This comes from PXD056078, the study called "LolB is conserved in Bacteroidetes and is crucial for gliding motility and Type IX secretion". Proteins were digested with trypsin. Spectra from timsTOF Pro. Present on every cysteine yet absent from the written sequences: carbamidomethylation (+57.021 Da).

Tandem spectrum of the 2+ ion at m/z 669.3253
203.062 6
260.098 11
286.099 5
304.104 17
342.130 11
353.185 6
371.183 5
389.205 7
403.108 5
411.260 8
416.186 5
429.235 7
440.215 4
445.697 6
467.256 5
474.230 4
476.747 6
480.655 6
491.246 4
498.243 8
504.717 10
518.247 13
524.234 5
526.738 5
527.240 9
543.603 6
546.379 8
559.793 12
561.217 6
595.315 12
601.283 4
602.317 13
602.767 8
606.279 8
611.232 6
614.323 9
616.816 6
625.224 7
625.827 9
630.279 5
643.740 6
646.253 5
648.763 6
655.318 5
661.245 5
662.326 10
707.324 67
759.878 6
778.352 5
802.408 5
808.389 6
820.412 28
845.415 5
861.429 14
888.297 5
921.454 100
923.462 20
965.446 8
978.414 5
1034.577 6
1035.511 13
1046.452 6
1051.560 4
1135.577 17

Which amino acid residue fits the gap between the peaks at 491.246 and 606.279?
The gap amounts to 115.033; the matching residue is aspartate (D) at residue mass 115.027.

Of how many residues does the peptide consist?
Length: 12 residues.

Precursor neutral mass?
The neutral mass is 1336.636 Da, from (m/z − 1.00728) × 2.

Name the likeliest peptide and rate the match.
SDTITLTDNTEK
Certainty: high, 99%
Alternative assignments: none in contention

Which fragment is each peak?
491.25 = y4, 606.28 = y5, 707.32 = y6, 820.41 = y7, 921.45 = y8, 1135.58 = y10, 518.25 = b5, 802.41 = y7-H2O, 559.79 = y10-NH3 2+, 616.82 = y11-H2O 2+, 286.10 = b3-H2O